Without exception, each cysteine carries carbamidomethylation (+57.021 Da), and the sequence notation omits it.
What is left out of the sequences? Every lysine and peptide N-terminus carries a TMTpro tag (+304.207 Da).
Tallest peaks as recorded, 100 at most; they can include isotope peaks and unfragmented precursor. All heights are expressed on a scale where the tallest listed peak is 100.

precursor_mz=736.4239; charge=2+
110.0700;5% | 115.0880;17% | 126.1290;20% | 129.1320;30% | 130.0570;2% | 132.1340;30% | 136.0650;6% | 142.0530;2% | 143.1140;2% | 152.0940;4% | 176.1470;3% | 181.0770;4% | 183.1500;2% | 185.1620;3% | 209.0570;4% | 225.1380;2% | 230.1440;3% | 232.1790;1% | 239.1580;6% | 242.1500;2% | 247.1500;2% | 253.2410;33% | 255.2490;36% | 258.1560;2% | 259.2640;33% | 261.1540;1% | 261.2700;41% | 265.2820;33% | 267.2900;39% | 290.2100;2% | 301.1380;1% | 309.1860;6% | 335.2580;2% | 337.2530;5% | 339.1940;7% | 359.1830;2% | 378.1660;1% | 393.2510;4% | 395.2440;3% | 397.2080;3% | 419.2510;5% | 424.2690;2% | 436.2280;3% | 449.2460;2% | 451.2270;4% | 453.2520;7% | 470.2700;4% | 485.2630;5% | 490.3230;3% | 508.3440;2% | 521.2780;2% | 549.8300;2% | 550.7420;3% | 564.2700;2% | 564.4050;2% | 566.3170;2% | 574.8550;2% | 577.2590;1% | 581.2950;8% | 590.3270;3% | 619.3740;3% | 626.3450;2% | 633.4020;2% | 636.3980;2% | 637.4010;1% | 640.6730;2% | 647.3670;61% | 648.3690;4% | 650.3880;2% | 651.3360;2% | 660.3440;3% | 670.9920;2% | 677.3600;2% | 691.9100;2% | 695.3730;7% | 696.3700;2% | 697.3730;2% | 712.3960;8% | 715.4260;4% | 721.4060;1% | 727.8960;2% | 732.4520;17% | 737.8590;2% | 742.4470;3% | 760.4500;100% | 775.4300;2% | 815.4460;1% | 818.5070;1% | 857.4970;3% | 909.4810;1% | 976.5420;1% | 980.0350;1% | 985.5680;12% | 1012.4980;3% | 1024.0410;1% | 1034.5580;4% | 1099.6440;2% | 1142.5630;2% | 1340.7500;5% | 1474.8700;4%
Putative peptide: NVEIPQLNQL 98%
Modified residues: only the fixed ones; Molecular formula: C59[13C]7H111N15[15N]2O20; Calculated mass: 1470.8367 Da; Mass error: -2.3 ppm; Backbone bonds with an ion: 6 of 9; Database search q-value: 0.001; Order taken from the database: V2-E3, L7-Q9
Peak labels: 126.1290 is reporter ion; 129.1320 is reporter ion; 132.1340 is reporter ion; 242.1500 is y2-H2O; 419.2510 is b1; 470.2700 is y4-NH3; 490.3230 is a2; 619.3740 is a3; 647.3670 is b3; 648.3690 is b3 M+1; 695.3730 is y6-NH3; 696.3700 is y6-NH3 M+1; 697.3730 is y6-NH3 M+2; 712.3960 is y6; 727.8960 is prec-NH3^2+; 732.4520 is a4; 742.4470 is b4-H2O; 760.4500 is b4; 857.4970 is b5; 985.5680 is b6; 1340.7500 is b9

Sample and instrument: Organism of origin: Cricetulus griseus. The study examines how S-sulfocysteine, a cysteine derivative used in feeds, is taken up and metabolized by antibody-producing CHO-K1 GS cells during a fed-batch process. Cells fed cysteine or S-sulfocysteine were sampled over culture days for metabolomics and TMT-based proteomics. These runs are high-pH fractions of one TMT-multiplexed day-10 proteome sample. The sample: run type: fraction series; strain: CHO-K1 GS; material: cells; extract: tryptic peptides, high pH reversed-phase fraction; fraction: fraction 2. Enzymatic digestion was performed using trypsin. Spectra from timsTOF Pro.